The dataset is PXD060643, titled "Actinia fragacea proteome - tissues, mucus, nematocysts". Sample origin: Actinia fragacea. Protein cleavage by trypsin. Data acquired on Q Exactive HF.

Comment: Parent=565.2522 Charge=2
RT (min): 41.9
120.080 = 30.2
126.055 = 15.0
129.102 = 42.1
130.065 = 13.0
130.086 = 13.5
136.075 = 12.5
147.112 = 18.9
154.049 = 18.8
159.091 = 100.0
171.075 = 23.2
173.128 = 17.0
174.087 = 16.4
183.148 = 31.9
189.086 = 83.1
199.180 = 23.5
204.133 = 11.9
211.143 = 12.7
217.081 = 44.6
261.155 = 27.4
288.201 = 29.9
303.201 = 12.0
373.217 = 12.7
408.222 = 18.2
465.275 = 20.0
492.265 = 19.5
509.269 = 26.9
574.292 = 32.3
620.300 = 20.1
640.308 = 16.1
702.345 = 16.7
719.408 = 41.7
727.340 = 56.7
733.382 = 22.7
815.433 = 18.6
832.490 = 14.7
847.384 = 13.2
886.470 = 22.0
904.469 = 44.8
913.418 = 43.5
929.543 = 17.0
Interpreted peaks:
- F immonium, 120.080
- y1-18, 129.102
- y1-17, 130.086
- y1, 147.112
- W immonium, 159.091
- a2, 189.086
- b2, 217.081
- y2, 261.155
- y3, 408.222
- y4, 509.269
- y5, 640.308
- y6, 727.340
- y7, 913.418
Assignment: SEWSMTFNK
Chance of being right: 99%
Modified residues: none
Calculated monoisotopic mass: 1128.4910 Da
Precursor mass error: -1.0 ppm
Cleavages seen: 7 of 8
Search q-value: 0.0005
From protein: F-actin-capping protein subunit alpha (LOC116307558, A0A6P8JA57)
Protein positions: 175-183
Precursor neutral mass: 1128.490 Da
Residues whose order the peaks leave open: S1-E2